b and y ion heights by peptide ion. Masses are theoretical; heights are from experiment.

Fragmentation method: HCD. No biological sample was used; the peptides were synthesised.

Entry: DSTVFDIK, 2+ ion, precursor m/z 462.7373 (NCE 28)
147.113/230 <y1>
203.066/251 <b2>
260.197/648 <y2>
304.114/70 <b3>
311.184/89 <y5 2+>
361.708/65 <y6 2+>
375.224/151 <y3>
405.224/21 <y7 2+>
522.292/1000 <y4>
621.361/750 <y5>
722.408/701 <y6>
809.440/25 <y7>

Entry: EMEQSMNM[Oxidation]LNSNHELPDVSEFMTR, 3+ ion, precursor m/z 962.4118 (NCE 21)
175.119/51 <y1>
261.090/150 <b2>
390.133/106 <b3>
518.192/105 <b4>
541.253/407 <y9 2+>
554.276/55 <y4>
605.224/62 <b5>
730.846/44 <y12 2+>
770.350/135 <y6>
787.867/45 <y13 2+>
831.383/331 <y14 2+>
846.327/74 <b14 2+>
888.404/401 <y15 2+>
902.869/248 <b15 2+>
951.395/239 <b16 2+>
984.445/41 <y8>
1018.464/288 <y17 2+>
1075.486/708 <y18 2+>
1081.498/783 <y9>
1141.006/489 <y19 2+>
1184.522/1000 <y20 2+>
1194.582/57 <y10>
1240.014/103 <b21 2+>
1248.551/292 <y21 2+>
1313.073/203 <y22 2+>

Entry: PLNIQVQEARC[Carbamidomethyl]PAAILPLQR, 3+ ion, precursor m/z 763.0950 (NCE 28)
175.119/75 <y1>
211.144/230 <b2>
325.187/443 <b3>
438.271/143 <b4>
513.314/152 <y4>
566.330/93 <b5>
575.322/40 <b10 2+>
626.398/60 <y5>
647.874/60 <y11 2+>
655.338/56 <b11 2+>
665.398/61 <b6>
683.393/165 <y12 2+>
739.482/60 <y6>
747.914/158 <y13 2+>
774.901/85 <b14 2+>
810.520/65 <y7>
811.943/405 <y14 2+>
831.443/48 <b15 2+>
861.478/497 <y15 2+>
881.557/17 <y8>
887.985/21 <b16 2+>
922.499/23 <b8>
925.507/856 <y16 2+>
978.609/99 <y9>
982.049/361 <y17 2+>
1039.070/1000 <y18 2+>
1095.612/249 <y19 2+>
1138.640/37 <y10>

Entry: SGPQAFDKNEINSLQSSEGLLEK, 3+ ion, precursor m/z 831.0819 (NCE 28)
147.113/128 <y1>
242.114/17 <b3>
276.155/175 <y2>
370.172/77 <b4>
389.239/242 <y3>
441.209/99 <b5>
495.759/67 <y9 2+>
502.324/47 <y4>
537.746/17 <b10 2+>
552.301/41 <y10 2+>
559.345/248 <y5>
588.278/48 <b6>
594.288/56 <b11 2+>
651.310/141 <b12 2+>
688.388/130 <y6>
694.826/120 <b13 2+>
703.305/28 <b7>
751.368/51 <b14 2+>
775.420/372 <y7>
815.397/65 <b15 2+>
858.913/26 <b16 2+>
862.452/1000 <y8>
945.442/28 <b9>
990.510/748 <y9>
1052.003/29 <b20 2+>
1103.594/194 <y10>
1187.569/47 <b11>
1301.612/64 <b12>
1304.669/69 <y12>
1388.644/31 <b13>
1501.728/20 <b14>

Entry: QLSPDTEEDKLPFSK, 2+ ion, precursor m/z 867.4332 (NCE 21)
234.145/59 <y2>
242.150/396 <b2>
329.182/306 <b3>
478.266/568 <y4>
541.262/95 <b5>
591.350/57 <y5>
703.346/473 <y12 2+>
719.445/161 <y6>
746.862/1000 <y13 2+>
794.380/137 <b14 2+>
803.404/161 <y14 2+>
834.472/51 <y7>
963.515/47 <y8>
1015.421/59 <b9>
1143.516/34 <b10>
1193.605/157 <y10>
1256.600/174 <b11>
1405.685/342 <y12>
1492.717/160 <y13>